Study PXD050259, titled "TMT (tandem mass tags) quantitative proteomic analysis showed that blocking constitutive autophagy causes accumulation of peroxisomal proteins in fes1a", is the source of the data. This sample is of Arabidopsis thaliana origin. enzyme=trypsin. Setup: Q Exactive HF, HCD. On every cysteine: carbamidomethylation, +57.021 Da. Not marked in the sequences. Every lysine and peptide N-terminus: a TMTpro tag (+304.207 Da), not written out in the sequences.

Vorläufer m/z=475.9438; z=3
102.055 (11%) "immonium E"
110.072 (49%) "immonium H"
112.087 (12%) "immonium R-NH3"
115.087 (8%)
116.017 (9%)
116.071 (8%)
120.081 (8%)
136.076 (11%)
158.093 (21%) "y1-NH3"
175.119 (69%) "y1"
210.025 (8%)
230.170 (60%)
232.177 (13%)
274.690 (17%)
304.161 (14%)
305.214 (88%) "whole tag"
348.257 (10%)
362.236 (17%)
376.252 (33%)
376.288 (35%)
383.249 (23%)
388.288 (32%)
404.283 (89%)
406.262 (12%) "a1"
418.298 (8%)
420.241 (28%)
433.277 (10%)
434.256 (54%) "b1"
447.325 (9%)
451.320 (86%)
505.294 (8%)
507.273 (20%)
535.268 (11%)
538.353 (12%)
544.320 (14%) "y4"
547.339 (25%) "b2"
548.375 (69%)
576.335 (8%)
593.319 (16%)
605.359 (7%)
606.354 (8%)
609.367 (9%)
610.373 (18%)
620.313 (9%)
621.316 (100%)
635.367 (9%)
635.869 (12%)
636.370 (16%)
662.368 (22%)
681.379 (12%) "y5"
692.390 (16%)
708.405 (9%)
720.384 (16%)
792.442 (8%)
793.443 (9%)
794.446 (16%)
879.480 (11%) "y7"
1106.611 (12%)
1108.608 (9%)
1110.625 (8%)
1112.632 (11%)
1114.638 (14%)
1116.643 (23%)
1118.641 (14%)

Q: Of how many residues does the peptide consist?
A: 9 amino acid residues.

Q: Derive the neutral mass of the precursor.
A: The expression (m/z − 1.00728) × 3 evaluates to 1424.810 Da.

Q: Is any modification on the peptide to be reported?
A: None to report.

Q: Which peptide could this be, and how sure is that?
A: ELPTHQQIR
Conf.: near certain, 98%